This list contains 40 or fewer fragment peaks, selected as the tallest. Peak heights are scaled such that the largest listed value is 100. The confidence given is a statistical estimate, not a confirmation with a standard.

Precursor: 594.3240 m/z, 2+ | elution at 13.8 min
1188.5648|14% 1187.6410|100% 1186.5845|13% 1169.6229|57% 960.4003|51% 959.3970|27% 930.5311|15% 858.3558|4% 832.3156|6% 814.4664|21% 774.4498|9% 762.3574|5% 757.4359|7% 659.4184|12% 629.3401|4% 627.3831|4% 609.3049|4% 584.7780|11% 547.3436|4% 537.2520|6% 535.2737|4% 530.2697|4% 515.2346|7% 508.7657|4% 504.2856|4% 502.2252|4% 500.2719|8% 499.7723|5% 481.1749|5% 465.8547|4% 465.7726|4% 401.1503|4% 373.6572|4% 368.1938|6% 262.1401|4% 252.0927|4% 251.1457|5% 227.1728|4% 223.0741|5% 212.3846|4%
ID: EQGVDLRKDK, 0.90
Mods: none | Elemental formula: C49H86N16O18 | Error: +2.4 ppm | Matched intensity: 31% | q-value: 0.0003 | Observed mass: 1186.633 Da | Stretches of unproven order: E1-Q2, G3-V4, L6-K8, D9-K10
Fragment ions:
m/z 262.1401: y2
m/z 659.4184: y5
m/z 774.4498: y6
m/z 930.5311: y8
m/z 465.7726: y8++
m/z 1187.6410: p

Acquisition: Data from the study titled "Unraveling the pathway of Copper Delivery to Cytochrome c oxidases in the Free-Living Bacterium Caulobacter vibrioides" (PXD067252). The sample was sourced from Caulobacter vibrioides NA1000. Experimental condition: strain: NA1000; material: whole cells. Enzymatic digestion was performed using trypsin. What were the spectra measured on? timsTOF Pro.